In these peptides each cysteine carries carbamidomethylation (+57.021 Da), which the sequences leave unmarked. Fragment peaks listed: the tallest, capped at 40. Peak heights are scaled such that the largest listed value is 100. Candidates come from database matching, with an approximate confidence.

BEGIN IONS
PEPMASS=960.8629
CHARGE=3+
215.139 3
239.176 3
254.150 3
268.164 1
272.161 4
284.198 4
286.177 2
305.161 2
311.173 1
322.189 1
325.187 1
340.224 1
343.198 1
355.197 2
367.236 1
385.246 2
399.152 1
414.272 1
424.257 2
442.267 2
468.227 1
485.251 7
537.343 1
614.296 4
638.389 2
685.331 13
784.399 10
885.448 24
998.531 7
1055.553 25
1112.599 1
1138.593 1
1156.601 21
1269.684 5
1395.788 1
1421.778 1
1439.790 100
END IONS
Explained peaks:
1269.68 b11
1439.79 b13
998.53 y18-NH3^2
1421.78 b13-H2O
284.20 AVL internal
325.19 LNP internal
424.26 VLNP internal
Possible sequences:
- SIPVTQELICKAVLNPTNADILIETK (confidence 0.60)
Measured neutral mass: 2879.567 Da

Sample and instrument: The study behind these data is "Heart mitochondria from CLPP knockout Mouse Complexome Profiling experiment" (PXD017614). The sample is from Mus musculus. Conditions of this sample: material: heart mitochondria; extract: digitonin, BN-PAGE gel slices. Cleaved with trypsin. The experiment used Q Exactive as its mass spectrometer. Charge deconvolution was applied to those fragments whose charge was readable.